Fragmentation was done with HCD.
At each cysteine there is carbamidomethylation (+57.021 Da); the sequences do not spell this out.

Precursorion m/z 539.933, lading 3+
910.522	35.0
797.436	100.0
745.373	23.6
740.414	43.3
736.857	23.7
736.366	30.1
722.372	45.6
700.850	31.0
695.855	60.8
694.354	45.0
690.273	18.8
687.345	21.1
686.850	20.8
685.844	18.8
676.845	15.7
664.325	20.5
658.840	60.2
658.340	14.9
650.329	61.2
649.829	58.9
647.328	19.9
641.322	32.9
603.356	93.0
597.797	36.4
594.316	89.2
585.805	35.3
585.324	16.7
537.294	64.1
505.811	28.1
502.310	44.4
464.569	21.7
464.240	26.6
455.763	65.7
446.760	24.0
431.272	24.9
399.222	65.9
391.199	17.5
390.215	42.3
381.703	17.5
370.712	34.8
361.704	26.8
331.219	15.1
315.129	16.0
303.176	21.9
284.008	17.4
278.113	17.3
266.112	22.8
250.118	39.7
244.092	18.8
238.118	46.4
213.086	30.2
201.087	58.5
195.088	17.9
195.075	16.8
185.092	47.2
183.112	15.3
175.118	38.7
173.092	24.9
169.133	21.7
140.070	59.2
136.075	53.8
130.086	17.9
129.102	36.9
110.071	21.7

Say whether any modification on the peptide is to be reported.
None to report.

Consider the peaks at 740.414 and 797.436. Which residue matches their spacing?
Subtraction gives 57.022, which matches the residue mass of glycine (G) (57.021).

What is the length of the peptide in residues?
The peptide is 15 residues long.

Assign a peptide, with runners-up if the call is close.
  ETAENYLGHTAKNAV	almost certain

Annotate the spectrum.
y4 431.272
y5 502.310
y6 603.356
y7 740.414
y7^2 370.712
y8 797.436
y8^2 399.222
y9 910.522
y9^2 455.763
y10^2 537.294
y11^2 594.316
y12^2 658.840
y13^2 694.354
y7-H2O^2 361.704
y8-H2O^2 390.215
y9-H2O^2 446.760
y11-H2O^2 585.324
y11-NH3^2 585.805
y12-H2O^2 649.829
y12-NH3^2 650.329
y13-NH3^2 685.844
y14-NH3^2 736.366
b2-H2O 213.086
b6-H2O 690.273
H immonium 110.071
Y immonium 136.075

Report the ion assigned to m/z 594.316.
The signal at m/z 594.316 is annotated y11^2: the last 11 residues (NYLGHTAKNAV), charge 2+.

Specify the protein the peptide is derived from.
Stress-70 protein, mitochondrial (HSPA9, P38646), residues 176 to 190.

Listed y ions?
y4, y5, y6, y7, y8, y9, y10, y11, y12 and y13.